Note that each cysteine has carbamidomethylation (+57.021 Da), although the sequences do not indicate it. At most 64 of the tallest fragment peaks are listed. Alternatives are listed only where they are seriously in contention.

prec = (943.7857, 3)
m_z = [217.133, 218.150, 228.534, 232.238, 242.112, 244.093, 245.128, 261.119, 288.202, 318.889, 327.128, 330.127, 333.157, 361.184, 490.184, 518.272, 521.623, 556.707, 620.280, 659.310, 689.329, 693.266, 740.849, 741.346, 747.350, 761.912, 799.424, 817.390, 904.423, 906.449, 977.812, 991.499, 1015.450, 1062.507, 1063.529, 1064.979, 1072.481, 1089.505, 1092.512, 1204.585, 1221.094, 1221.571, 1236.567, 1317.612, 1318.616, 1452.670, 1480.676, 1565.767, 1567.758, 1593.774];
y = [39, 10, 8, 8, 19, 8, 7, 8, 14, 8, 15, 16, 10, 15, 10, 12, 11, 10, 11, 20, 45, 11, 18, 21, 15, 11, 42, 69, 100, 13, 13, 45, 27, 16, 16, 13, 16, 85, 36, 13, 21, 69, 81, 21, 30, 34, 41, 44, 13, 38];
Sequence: SGPFGELFRPDNYIFGQSGAGNNWAK (prob. 90%)
Theoretical neutral mass: 2828.3307 Da; Backbone bonds with an ion: 12 of 25; Protein match: Tubulin beta chain (MEDL_33542, A0A8S3SMY1); Protein's organism: Mytilus edulis; Neutral mass: 2828.335 Da; Residues the ladder does not order: S1-P3, G5-R9, P10-N12, G16-Q17, G19-A20, G21-N22, N23-W24, A25-K26
Fragment matches:
217.133	internal PF-CO
218.150	y2
242.112	b3
245.128	internal PF
327.128	internal PDN
518.272	y4
659.310	b12(2+)
689.329	y6
740.849	b13(2+)
741.346	b13(2+) isotope
817.390	y8
904.423	y9
991.499	b9
1015.450	y10-NH3
1062.507	b20-NH3(2+)
1072.481	y11-NH3
1089.505	y11
1221.094	y22(2+)
1236.567	y12
1317.612	b12
1318.616	b12 isotope
1480.676	b13
1565.767	a14
1593.774	b14

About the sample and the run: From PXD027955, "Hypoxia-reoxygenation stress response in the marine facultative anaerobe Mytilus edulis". Sample species: Mytilus edulis. Proteolysis: trypsin. Which instrument? Q Exactive.